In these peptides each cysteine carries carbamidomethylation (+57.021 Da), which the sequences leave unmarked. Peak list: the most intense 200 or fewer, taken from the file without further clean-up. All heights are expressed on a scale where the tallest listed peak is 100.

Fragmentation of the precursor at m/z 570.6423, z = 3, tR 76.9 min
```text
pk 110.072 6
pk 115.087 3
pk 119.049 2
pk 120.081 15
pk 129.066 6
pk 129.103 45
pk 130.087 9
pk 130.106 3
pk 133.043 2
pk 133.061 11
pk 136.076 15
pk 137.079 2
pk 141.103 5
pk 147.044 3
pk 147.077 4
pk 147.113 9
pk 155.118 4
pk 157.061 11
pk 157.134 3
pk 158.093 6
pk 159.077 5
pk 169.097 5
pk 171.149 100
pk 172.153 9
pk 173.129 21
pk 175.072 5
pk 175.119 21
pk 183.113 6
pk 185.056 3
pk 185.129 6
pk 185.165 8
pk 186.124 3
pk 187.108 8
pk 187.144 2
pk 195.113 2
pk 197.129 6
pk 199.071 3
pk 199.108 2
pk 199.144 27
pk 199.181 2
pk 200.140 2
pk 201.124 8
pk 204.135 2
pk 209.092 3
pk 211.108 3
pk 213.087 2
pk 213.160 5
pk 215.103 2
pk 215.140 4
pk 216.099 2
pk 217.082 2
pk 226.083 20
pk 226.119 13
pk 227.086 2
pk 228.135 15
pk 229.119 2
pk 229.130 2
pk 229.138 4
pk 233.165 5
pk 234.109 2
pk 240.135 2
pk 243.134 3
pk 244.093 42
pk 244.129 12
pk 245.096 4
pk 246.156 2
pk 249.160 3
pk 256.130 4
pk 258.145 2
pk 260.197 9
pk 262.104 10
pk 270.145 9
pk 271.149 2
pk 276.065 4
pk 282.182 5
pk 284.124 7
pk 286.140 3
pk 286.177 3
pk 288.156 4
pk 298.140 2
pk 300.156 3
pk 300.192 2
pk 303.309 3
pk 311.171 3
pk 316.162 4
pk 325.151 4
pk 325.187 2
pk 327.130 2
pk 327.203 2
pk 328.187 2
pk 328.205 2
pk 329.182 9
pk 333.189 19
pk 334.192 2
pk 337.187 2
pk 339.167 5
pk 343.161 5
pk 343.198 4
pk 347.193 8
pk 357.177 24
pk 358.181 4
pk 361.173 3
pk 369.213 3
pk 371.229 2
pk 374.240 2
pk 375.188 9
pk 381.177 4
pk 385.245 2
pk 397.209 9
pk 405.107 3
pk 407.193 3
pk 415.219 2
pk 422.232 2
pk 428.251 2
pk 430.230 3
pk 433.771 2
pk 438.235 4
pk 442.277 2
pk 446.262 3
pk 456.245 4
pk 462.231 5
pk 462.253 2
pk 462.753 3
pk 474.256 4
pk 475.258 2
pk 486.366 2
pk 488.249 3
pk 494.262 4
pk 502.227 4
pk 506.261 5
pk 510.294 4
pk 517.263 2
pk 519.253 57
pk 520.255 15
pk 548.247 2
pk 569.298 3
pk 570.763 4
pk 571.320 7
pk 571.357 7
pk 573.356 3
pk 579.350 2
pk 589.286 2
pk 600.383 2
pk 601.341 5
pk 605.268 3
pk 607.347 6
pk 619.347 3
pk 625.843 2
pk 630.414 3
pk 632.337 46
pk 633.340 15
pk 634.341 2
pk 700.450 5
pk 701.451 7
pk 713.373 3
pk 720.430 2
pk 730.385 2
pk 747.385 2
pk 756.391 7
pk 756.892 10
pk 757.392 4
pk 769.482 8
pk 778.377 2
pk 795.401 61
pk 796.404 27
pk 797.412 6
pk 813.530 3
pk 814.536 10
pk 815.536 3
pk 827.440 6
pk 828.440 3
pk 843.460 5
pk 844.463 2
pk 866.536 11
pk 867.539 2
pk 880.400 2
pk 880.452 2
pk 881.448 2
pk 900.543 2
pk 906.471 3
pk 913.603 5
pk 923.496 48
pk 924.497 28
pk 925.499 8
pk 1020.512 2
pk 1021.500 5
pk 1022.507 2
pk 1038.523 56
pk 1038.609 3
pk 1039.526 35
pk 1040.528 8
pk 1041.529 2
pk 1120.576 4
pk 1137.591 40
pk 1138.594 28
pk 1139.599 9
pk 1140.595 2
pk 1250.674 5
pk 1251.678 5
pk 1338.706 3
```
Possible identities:
#1 VVSSSIVDKYIGESAR [0.99]
Chemical formula: C74H124N20O26
Monoisotopic mass: 1708.8996 Da
Precursor mass error: +3.2 ppm
Cleavages seen: 13 of 15
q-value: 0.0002
Protein: 26S proteasome regulatory subunit 10B (Psmc6, P62334)
Taxon: Mus musculus
Order not shown by the fragments: none
Marked peaks: 136.076 Imm-Y; 137.079 Imm-Y isotope; 147.077 int. SS-CO; 157.061 int. SS-H2O; 158.093 y1-NH3; 159.077 int. SA; 169.097 int. VS-H2O; 171.149 a2; 172.153 a2 isotope; 173.129 int. SI-CO; 175.072 int. SS; 175.119 y1; 183.113 int. SI-H2O; 185.165 int. IV-CO; 187.108 int. VS; 199.071 int. ES-H2O; 199.144 b2; 201.124 int. SI; 213.160 int. IV; 215.103 int. VD; 217.082 int. ES; 229.130 y2-NH3; 244.093 int. SSS-H2O; 244.129 int. DK; 245.096 int. SSS-H2O isotope; 246.156 y2; 262.104 int. SSS; 270.145 int. SSI-H2O; 271.149 int. SSI-H2O isotope; 282.182 int. SIV-H2O; 286.177 b3; 288.156 int. SSI; 300.156 int. IGE; 300.192 int. SIV; 316.162 y3-NH3; 328.187 int. IVD; 333.189 y3; 334.192 y3 isotope; 343.198 int. VDK; 361.173 int. VSSS; 375.188 int. SSSI; 407.193 int. DKY; 415.219 int. SIVD; 462.231 y4; 462.253 y8++; 502.227 y5-NH3; 506.261 int. VDKY; 519.253 y5; 520.255 y5 isotope; 625.843 y11++; 632.337 y6; 633.340 y6 isotope; 634.341 y6 2nd isotope; 747.385 y14-H2O++; 756.391 y14++; 756.892 y14++ isotope; 757.392 y14++ 2nd isotope; 778.377 y7-NH3; 795.401 y7; 796.404 y7 isotope; 797.412 y7 2nd isotope; 906.471 y8-NH3; 923.496 y8; 924.497 y8 isotope; 925.499 y8 2nd isotope; 1020.512 y9-H2O; 1021.500 y9-NH3; 1022.507 y9-NH3 isotope; 1038.523 y9; 1039.526 y9 isotope; 1040.528 y9 2nd isotope; 1041.529 y9 3rd isotope; 1137.591 y10; 1138.594 y10 isotope; 1139.599 y10 2nd isotope; 1140.595 y10 3rd isotope; 1250.674 y11; 1251.678 y11 isotope

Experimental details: Derived from Mus musculus. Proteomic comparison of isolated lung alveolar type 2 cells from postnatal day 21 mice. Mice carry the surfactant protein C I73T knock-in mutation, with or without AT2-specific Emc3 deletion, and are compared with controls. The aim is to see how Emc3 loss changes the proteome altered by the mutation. Sample details: strain: C57BL/6J; material: isolated lung alveolar type 2 cells; genotype: wild type (WT/CreERT). Enzyme: trypsin. Spectra were acquired by HCD fragmentation; the instrument was Q Exactive HF.